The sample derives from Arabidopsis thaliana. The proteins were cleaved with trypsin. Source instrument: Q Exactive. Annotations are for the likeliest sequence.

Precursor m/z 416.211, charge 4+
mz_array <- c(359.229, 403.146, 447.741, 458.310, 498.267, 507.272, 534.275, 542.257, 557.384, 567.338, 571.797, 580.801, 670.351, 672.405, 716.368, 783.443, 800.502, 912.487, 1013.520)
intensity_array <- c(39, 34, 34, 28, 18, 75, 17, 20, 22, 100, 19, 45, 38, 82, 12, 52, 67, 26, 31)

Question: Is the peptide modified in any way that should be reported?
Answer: Negative.

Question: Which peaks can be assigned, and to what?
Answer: 447.741 (y7-H2O++); 498.267 (y8-H2O++); 507.272 (y8++); 542.257 (y4); 571.797 (y9-H2O++); 580.801 (y9++); 670.351 (y5); 716.368 (y12++); 783.443 (y6); 912.487 (y7); 1013.520 (y8)

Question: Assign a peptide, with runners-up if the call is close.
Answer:
1. VMGDVFTELKEHEK 99%

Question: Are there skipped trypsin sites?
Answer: 1 skipped, after K10.